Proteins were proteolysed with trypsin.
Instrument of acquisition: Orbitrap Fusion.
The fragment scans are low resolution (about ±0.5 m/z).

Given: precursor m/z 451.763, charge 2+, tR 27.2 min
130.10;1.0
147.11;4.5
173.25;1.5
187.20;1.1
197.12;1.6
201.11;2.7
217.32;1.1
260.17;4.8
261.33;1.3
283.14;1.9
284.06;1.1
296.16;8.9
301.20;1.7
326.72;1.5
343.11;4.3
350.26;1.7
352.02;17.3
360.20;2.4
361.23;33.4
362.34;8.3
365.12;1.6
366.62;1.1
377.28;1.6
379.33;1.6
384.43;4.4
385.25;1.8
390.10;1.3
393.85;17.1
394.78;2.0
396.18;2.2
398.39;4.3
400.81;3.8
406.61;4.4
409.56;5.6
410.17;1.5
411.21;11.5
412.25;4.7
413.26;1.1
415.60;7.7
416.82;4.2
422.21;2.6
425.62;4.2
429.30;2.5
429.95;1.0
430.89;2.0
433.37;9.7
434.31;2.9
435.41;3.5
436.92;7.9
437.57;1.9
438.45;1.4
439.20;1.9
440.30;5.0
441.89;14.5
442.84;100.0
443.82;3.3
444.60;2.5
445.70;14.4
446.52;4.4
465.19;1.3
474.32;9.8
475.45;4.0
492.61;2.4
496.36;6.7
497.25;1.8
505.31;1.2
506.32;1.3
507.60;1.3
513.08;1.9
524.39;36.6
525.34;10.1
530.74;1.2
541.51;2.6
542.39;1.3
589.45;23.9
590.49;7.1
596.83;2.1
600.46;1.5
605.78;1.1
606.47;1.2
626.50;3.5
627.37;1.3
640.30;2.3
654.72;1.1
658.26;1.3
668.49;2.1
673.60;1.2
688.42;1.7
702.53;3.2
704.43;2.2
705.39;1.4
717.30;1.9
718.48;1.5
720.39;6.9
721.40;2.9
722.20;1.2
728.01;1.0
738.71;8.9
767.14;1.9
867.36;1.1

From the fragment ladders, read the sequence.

With m/z 451.763 and charge 2+, the precursor has a neutral mass of 901.511 Da.

y series, read from the C-terminus, starting from water plus a proton (19.018):
y1 147.11: +128.09 = K/Q
y2 260.17: +113.06 = L/I
y3 361.23: +101.06 = T
y4 474.32: +113.09 = L/I
y5 589.45: +115.13 = D
y6 702.53: +113.08 = L/I
Subtract the last y ion from the whole peptide (MH+): 199.99 = a gap that may be A + E, or L/I + S, or T + V (this step gives no order)

With a proton (1.007) as the starting point, the b ladder from the N-terminus reads:
b2 201.11: +200.10 = a gap that may be A + E, or L/I + S, or T + V (this step gives no order)
b4 429.30: +228.19 = a gap that may be D + L/I, or E + V, or M + P, or N + N (this step gives no order)

From these steps alone: [200.10]LDLTL(K/Q). L = Leu or Ile.

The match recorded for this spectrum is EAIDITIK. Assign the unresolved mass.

200.10: EA, 200.080 by calculation
Its calculated mass is 901.512 Da, and the precursor gives 901.511.

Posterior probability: 0.99
Ions assigned:
- y1, 147.11
- b2, 201.11
- y2, 260.17
- b3-H2O, 296.16
- y6++, 352.02
- y3, 361.23
- y3 iso1, 362.34
- b4-H2O, 411.21
- b4, 429.30
- prec-H2O++, 442.84
- y4, 474.32
- y4 iso1, 475.45
- b5-H2O, 524.39
- b5-H2O iso1, 525.34
- y5, 589.45
- y5 iso1, 590.49
- y6, 702.53